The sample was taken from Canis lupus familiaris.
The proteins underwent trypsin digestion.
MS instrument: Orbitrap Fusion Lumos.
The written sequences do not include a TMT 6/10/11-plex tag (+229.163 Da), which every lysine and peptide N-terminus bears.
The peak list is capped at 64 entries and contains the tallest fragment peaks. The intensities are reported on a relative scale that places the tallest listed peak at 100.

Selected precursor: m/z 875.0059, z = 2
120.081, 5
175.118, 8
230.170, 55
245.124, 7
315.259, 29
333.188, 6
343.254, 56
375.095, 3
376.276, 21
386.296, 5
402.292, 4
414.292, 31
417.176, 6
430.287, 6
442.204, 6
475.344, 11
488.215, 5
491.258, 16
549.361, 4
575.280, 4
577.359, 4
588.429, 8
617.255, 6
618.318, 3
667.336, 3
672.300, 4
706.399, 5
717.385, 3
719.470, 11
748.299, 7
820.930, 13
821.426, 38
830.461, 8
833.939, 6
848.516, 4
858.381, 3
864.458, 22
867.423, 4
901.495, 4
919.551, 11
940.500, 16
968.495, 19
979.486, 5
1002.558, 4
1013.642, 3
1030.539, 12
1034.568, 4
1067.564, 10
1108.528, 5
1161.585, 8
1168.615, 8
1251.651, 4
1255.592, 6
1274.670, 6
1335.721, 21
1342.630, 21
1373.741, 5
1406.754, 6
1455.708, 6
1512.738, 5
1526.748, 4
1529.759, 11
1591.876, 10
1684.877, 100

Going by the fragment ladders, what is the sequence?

Given a precursor m/z of 875.0059 and a charge of 2+, the neutral mass equals 1747.997 Da.

Take water plus a proton (19.018) as the start and read the y series from the C-terminus:
y1 376.276: +357.258 = K(+229.16)
y2 475.344: +99.068 = V
y3 588.429: +113.085 = L/I
y4 719.470: +131.041 = M
y5 848.516: +129.046 = E
y6 919.551: +71.035 = A
y7 1034.568: +115.017 = D
y(n) 1335.721: +301.153 = a gap that this step does not resolve
y(n) 1406.754: +71.033 = A
Spacing between the final y ion and MH+: 342.25 = L/I with the terminal +229.16

b series from the N-terminal end, starting value H+ (1.007):
b1 343.254: +342.247 = L/I with the terminal +229.16
b2 414.292: +71.038 = A
b(n) 830.461: +416.169 = a gap that this step does not resolve
b(n) 901.495: +71.034 = A
b(n) 1030.539: +129.044 = E
b(n) 1161.585: +131.046 = M
b(n) 1274.670: +113.085 = L/I
b(n) 1373.741: +99.071 = V
Difference between MH+ less water and the last b ion: 357.25 = K(+229.16)

These steps get as far as LA[gap 301.153]DAEMLVK, leaving the gaps open. L = Leu or Ile.

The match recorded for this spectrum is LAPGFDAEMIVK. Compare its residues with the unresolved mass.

PGF weighs 301.143, for the gap of 301.153.
The peptide's calculated mass is 1747.995 Da.

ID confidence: confident, 99%
Assignments:
F immonium 120.081
tag ion 230.170
a1 315.259
b1 343.254
y1 376.276
a2 386.296
b2 414.292
internal PGFD 417.176
y2 475.344
internal PGFDA 488.215
y3 588.429
internal PGFDAE 617.255
y4 719.470
b6 830.461
y5 848.516
b7 901.495
y6 919.551
b8 1030.539
y7 1034.568
b9 1161.585
b10 1274.670
y10 1335.721
b11 1373.741
y11 1406.754